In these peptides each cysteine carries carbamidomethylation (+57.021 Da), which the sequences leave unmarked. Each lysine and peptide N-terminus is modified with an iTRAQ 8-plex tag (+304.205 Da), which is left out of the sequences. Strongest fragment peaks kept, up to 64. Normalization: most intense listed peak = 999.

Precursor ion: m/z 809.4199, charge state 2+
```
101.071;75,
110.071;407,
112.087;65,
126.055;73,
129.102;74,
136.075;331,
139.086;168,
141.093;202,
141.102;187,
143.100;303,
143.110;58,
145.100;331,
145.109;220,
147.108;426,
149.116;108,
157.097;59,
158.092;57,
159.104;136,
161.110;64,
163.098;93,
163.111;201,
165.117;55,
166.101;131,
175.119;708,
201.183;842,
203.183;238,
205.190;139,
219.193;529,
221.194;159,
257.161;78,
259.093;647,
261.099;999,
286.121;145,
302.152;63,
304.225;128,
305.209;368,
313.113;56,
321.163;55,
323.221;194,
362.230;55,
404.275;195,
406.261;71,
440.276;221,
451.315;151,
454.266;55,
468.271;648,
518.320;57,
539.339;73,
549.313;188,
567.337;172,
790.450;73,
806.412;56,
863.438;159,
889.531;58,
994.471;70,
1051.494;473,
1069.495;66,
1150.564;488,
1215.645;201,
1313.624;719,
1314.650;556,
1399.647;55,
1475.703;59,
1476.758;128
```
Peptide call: YVGMGAGEFGAVR
ID confidence: 99%
Other contenders: none in contention
Calculated monoisotopic mass: 1616.8288 Da
Bond coverage: 7 of 12
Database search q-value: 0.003
Order taken from the database: A6-E8, F9-V12
Fragment assignments: 112.087 = imm. R-NH3; 136.075 = imm. Y; 158.092 = y1-NH3; 175.119 = y1; 257.161 = y2-NH3; 305.209 = cleaved tag; 440.276 = a1; 468.271 = b1; 549.313 = y5; 567.337 = b2; 806.412 = y8; 863.438 = y9; 994.471 = y10; 1051.494 = y11; 1150.564 = y12

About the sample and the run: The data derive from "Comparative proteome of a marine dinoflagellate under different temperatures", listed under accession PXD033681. Organism of origin: Prorocentrum donghaiense. The sample: material: cells; medium: K medium in filtered seawater (30 psu); itraq mix: 19, 22, 25 and 28 °C, two biological replicates each. Digestion protease: trypsin. Precursors were fragmented using HCD; instrument: Q Exactive.